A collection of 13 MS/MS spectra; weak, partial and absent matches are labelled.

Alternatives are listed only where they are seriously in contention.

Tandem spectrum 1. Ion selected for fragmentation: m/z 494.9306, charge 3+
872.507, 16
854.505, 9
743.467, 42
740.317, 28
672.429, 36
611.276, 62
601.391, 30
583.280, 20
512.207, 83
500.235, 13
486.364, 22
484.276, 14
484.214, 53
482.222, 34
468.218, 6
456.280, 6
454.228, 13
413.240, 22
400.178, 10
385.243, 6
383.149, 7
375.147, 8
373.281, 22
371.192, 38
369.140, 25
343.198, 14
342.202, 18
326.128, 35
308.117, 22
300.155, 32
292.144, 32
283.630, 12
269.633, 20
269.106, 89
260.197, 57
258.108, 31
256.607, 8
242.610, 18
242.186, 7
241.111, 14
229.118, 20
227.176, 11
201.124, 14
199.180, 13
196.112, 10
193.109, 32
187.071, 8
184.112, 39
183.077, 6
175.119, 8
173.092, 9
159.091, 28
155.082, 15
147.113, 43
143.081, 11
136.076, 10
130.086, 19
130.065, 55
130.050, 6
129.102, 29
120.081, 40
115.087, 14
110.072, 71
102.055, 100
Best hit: S(+79.97)K(+42.01)M(+15.99)VRAAIDLIK
Conf.: probable
Other contenders: (+42.01)-S(+79.97)KM(+15.99)VRAAIDLIK (outside chance)
The peaks do not settle the modification site.
Mass error: +1.5 ppm | Matched intensity: 19% | Order not fixed by the main ion series: S1-R5, I8-D9
Peaks accounted for (first sequence): 129.102 [y1-H2O] | 130.086 [y1-NH3] | 147.113 [y1] | 242.186 [y2-H2O] | 260.197 [y2] | 373.281 [y3] | 601.391 [y5] | 672.429 [y6] | 740.317 [b5] | 743.467 [y7]

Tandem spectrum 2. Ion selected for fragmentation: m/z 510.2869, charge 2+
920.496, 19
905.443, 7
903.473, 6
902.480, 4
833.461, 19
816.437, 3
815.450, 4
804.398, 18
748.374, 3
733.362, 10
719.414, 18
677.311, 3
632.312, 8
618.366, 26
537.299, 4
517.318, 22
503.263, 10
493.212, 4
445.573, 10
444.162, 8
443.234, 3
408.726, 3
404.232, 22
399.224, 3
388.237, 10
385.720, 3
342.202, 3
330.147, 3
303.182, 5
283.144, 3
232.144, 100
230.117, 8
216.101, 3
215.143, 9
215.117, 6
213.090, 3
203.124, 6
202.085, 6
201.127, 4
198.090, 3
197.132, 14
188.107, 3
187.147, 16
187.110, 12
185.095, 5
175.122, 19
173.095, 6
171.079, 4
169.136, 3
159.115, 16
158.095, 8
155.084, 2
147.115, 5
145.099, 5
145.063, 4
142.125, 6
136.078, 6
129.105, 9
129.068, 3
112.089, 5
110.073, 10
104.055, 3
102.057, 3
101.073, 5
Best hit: unknown

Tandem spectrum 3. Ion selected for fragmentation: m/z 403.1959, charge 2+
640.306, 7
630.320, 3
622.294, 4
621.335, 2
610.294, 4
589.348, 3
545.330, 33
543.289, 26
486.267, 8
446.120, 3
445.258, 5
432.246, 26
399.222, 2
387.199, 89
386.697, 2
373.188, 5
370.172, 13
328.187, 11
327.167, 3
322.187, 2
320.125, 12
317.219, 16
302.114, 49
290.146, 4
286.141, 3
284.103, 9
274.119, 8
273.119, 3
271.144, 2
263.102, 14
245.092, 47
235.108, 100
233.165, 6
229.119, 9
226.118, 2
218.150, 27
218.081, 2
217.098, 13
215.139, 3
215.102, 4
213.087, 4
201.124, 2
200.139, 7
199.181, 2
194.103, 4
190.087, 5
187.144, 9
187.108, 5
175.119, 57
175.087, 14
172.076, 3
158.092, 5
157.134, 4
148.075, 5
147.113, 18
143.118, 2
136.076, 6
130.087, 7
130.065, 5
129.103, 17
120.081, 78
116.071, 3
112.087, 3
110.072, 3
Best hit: (+42.01)-MAATPDR isolated at M+2
Conf.: secure
Matched intensity: 28% | Order not fixed by the main ion series: A3-T4
Peaks accounted for: 112.087 [imm. R-NH3] | 158.092 [y1-NH3] | 175.119 [y1] | 217.098 [a2] | 245.092 [b2] | 271.144 [y5-H2O^2] | 273.119 [y2-NH3] | 290.146 [y2] | 370.172 [y3-NH3] | 387.199 [y3] | 630.320 [y6]

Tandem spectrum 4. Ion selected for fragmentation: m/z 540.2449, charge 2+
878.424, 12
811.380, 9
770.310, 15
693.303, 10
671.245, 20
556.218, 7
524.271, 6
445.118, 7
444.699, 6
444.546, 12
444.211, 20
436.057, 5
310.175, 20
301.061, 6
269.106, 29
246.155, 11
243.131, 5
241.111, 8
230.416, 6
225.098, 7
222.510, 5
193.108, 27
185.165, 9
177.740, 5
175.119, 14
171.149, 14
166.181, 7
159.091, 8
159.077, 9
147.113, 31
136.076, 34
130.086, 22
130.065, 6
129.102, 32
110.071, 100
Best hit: unknown

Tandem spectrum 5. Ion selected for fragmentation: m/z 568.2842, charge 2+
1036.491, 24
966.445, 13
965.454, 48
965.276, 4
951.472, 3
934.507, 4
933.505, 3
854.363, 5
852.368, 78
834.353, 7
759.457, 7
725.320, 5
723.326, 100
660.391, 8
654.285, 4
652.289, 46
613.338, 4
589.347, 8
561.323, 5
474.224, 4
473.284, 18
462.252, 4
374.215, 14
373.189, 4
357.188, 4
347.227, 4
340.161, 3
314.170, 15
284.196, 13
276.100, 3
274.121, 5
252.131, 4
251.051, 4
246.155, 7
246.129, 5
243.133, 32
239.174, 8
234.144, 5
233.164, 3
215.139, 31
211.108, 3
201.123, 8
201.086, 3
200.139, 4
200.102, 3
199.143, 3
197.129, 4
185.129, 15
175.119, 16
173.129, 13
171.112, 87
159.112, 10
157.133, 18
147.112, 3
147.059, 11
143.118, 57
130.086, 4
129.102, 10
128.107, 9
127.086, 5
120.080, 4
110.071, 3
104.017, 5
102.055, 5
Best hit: K(+42.01)LKWS(+79.97)SHK
Conf.: probable
Mass error: -4.3 ppm | Matched intensity: 28% | Order not fixed by the main ion series: K3-S6
Peaks accounted for: 110.071 [imm. H] | 129.102 [y1-H2O] | 130.086 [y1-NH3] | 143.118 [a1] | 147.112 [y1] | 284.196 [b2] | 474.224 [y7-H2O^2] | 834.353 [y6-H2O] | 852.368 [b6] | 965.454 [y7] | 966.445 [y7 isotope]

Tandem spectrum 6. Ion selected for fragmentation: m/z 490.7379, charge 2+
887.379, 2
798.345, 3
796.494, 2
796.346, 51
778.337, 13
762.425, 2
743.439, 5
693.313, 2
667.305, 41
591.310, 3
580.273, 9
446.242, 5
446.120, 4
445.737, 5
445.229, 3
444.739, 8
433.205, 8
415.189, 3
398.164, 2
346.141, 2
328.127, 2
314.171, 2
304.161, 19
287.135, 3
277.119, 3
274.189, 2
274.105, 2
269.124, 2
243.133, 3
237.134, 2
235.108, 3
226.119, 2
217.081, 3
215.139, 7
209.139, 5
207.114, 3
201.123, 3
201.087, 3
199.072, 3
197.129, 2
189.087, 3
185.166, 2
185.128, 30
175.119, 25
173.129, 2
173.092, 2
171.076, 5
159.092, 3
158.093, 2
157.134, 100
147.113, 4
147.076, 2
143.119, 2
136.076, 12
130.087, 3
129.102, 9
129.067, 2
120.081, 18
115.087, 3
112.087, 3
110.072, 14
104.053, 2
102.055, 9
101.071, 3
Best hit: none found

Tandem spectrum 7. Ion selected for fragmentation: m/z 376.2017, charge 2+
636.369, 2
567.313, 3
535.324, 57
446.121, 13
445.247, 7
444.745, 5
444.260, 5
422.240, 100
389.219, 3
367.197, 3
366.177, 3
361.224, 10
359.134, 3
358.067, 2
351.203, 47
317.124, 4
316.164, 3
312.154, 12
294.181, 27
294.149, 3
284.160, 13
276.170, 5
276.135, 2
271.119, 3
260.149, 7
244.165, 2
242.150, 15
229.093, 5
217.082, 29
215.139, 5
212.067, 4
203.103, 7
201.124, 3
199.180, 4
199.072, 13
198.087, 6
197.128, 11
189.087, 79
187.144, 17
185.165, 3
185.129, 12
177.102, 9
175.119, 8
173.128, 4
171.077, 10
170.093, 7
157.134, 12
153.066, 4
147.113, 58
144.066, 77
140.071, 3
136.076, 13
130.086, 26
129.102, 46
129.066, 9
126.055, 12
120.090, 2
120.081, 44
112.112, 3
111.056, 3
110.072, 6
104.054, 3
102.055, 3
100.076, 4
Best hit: no reliable match

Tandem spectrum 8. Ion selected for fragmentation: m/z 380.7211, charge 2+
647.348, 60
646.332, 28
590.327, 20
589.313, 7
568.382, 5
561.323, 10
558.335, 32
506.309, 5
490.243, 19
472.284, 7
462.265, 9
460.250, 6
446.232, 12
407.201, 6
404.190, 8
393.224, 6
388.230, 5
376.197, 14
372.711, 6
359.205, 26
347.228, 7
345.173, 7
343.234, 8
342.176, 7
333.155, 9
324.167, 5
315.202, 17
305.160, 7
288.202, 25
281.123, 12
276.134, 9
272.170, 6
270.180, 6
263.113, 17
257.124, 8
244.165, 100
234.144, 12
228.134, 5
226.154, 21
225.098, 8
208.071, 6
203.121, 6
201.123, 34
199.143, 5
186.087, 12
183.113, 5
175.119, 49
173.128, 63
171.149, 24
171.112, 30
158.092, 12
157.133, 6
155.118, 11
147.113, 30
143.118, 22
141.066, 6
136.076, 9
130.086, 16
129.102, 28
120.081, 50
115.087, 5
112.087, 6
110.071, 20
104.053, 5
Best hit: K(+42.01)GSSALR
Conf.: probable
Other contenders: (+42.01)-KGSSALR (outside chance)
The peaks do not settle the modification site.
Mass error: +4.9 ppm | Matched intensity: 13% | Order not fixed by the main ion series: S3-A5
Peaks accounted for (first sequence): 112.087 [imm. R-NH3] | 143.118 [a1] | 158.092 [y1-NH3] | 175.119 [y1] | 228.134 [b2] | 288.202 [y2] | 590.327 [y6]

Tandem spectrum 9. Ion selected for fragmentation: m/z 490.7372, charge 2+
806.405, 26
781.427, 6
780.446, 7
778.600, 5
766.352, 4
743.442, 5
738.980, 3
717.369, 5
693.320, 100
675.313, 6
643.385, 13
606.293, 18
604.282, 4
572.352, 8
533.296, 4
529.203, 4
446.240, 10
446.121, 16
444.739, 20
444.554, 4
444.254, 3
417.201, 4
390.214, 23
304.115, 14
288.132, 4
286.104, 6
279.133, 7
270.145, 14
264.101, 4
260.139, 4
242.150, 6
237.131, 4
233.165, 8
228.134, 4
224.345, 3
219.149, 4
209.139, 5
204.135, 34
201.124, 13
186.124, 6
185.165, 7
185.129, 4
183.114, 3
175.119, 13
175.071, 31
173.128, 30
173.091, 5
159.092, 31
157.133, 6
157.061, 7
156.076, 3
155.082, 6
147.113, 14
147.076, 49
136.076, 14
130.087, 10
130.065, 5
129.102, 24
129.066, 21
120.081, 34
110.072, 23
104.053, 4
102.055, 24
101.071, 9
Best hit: none found

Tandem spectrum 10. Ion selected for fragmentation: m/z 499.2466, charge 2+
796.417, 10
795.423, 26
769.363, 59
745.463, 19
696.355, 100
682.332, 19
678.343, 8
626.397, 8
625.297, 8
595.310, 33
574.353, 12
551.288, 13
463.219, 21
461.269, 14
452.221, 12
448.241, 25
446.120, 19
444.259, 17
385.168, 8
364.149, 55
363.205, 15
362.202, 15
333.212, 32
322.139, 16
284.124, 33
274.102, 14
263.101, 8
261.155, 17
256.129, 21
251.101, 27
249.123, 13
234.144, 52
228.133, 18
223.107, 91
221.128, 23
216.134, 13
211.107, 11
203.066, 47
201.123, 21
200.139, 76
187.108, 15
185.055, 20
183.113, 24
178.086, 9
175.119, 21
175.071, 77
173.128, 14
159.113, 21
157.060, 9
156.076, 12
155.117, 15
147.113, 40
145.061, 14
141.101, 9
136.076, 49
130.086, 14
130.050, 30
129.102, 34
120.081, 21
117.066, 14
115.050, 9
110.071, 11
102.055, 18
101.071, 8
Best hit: none found

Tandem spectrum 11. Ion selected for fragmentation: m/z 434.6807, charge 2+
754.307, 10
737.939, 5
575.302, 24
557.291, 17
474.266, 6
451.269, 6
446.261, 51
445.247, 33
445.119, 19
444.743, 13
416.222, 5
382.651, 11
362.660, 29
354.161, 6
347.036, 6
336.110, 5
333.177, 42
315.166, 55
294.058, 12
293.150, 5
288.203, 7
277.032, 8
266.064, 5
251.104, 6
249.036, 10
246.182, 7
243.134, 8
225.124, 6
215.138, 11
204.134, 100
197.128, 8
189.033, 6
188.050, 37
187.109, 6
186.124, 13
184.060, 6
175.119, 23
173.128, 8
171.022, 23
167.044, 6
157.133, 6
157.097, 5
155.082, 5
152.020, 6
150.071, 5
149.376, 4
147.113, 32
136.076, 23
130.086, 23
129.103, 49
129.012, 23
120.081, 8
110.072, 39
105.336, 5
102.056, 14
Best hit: unidentified

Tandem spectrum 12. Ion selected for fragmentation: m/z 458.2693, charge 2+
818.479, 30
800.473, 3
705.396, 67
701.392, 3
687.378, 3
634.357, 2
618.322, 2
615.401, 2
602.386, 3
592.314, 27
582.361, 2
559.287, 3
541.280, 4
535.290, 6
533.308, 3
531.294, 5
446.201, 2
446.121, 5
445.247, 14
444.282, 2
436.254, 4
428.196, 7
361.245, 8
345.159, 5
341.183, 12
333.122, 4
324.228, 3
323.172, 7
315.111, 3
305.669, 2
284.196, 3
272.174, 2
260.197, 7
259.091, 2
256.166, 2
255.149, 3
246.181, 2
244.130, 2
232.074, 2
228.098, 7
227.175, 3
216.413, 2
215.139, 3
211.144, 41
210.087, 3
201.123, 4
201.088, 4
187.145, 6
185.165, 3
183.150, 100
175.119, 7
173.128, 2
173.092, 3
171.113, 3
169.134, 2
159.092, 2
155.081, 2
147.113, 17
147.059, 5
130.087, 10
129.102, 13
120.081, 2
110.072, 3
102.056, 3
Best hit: PILGM(+15.99)QLK
Conf.: secure
Mass error: -2.0 ppm | Matched intensity: 65% | Order not fixed by the main ion series: M5-Q6
Peaks accounted for: 129.102 [y1-H2O] | 130.087 [y1-NH3] | 147.113 [y1] | 171.113 [internal-LG] | 183.150 [a2] | 211.144 [b2] | 227.175 [internal-IL] | 260.197 [y2] | 284.196 [internal-ILG] | 324.228 [b3] | 333.122 [internal-GM(+15.99)Q] | 446.201 [internal-LGM(+15.99)Q] | 535.290 [y4] | 592.314 [y5] | 705.396 [y6] | 818.479 [y7]

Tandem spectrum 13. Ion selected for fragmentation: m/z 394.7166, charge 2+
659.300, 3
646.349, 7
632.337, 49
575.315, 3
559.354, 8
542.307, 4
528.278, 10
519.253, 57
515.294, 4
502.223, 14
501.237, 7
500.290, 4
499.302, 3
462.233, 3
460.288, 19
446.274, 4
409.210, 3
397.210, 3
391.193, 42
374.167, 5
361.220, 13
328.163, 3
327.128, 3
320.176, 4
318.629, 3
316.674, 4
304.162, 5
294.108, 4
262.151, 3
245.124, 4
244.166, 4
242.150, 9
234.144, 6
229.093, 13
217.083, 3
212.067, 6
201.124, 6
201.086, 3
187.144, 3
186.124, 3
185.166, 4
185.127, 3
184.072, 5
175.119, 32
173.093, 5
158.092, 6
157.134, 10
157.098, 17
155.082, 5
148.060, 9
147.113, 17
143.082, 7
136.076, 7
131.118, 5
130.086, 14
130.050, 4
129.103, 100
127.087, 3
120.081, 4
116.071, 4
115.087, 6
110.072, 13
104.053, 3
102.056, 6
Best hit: GVIGAPM(+15.99)K
Conf.: secure
Mass error: -9.6 ppm | Matched intensity: 52% | Order not fixed by the main ion series: G1-V2, P6-M7
Peaks accounted for: 104.053 [imm. M] | 129.103 [a2] | 130.086 [y1-NH3] | 147.113 [y1] | 157.098 [b2] | 242.150 [internal-IGA] | 316.674 [y6^2] | 374.167 [y3-NH3] | 391.193 [y3] | 462.233 [y4] | 502.223 [y5-NH3] | 519.253 [y5] | 632.337 [y6]

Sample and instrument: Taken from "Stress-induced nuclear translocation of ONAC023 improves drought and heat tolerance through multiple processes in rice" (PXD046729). Material from Oryza sativa was analysed. The instrument was LTQ Orbitrap Velos.